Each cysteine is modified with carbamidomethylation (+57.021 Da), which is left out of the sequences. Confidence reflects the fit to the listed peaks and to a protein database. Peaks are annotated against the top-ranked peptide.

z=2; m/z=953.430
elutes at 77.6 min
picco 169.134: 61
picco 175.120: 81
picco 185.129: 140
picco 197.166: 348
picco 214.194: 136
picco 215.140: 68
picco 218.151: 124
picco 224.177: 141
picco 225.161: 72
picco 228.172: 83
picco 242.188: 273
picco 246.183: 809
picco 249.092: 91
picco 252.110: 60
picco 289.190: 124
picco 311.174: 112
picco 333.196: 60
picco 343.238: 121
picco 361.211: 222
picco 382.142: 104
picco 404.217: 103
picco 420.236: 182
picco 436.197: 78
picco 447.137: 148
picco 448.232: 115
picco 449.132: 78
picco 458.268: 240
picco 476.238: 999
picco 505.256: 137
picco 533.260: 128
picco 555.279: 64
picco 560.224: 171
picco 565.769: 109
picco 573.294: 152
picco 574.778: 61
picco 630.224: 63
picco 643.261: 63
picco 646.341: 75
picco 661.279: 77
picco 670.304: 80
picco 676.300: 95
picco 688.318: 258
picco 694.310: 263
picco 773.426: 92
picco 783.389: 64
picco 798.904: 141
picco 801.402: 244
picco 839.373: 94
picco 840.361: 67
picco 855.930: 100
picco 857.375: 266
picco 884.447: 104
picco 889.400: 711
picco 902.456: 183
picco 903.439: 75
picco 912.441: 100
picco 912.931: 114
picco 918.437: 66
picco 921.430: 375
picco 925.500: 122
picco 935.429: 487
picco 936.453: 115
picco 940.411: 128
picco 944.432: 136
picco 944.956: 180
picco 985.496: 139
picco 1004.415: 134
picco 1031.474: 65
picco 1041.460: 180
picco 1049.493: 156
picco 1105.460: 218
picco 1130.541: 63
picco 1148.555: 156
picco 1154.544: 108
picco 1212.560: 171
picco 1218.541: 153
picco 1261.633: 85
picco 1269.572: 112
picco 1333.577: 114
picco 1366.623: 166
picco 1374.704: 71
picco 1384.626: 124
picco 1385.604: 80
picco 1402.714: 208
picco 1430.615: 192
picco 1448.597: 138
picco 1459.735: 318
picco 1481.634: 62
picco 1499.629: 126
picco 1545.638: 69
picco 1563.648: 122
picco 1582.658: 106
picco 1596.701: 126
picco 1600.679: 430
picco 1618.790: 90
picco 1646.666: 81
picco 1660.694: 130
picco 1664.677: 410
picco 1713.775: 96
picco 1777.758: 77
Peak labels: [(246.18, "y2 +VK"), (361.21, "y3 +D"), (476.24, "y4 +D"), (694.31, "y5 +W(diox)"), (857.38, "y6 +Y"), (1004.42, "y7 +M(ox)"), (1105.46, "y8 +T"), (1218.54, "y9 +L"), (1333.58, "y10 +D"), (1448.60, "y11 +D"), (1563.65, "y12 +D"), (1664.68, "y13 +T"), (1777.76, "y14 +I"), (242.19, "b2 +KI"), (343.24, "b3 +T"), (458.27, "b4 +D"), (573.29, "b5 +D"), (688.32, "b6 +D"), (801.40, "b7 +L"), (902.46, "b8 +T"), (1049.49, "b9 +M(ox)"), (1212.56, "b10 +Y"), (1430.62, "b11 +W(diox)"), (1545.64, "b12 +D"), (1660.69, "b13 +D"), (228.17, "y2-H2O"), (676.30, "y5-H2O"), (839.37, "y6-H2O"), (840.36, "y6-NH3"), (940.41, "y7-CH4SO"), (1041.46, "y8-CH4SO"), (1154.54, "y9-CH4SO"), (1269.57, "y10-CH4SO"), (1499.63, "y12-CH4SO"), (1600.68, "y13-CH4SO"), (1646.67, "y13-H2O"), (224.18, "b2-H2O"), (225.16, "b2-NH3"), (555.28, "b5-H2O"), (670.30, "b6-H2O"), (783.39, "b7-H2O"), (884.45, "b8-H2O"), (985.50, "b9-CH4SO"), (1031.47, "b9-H2O"), (1148.56, "b10-CH4SO"), (1366.62, "b11-CH4SO"), (214.19, "a2"), (921.43, "precursor-CH4SO^2"), (944.43, "precursor-H2O^2"), (215.14, "IT internal"), (249.09, "TM(ox) internal"), (382.14, "YW(diox) internal"), (447.14, "TDDD internal"), (449.13, "W(diox)DD internal"), (630.22, "TM(ox)YW(diox) internal")]
Sequences that fit:
1. KITDDDLTM(ox)YW(diox)DDVK (fairly high, 90%)
PTMs: oxidation on M9 and dioxidation on W11; Formula: C82H124N18O32S; Calculated mass: 1904.8350 Da; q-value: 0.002; Neutral mass: 1904.845 Da; Order not fixed by the main ion series: V14-K15

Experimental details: Species sampled: Bombyx mori. Recorded for this sample: material: whole animal; time: egg, freshly laid (white); stage: egg. The proteins underwent trypsin digestion. Setup: Orbitrap Exploris 480, HCD.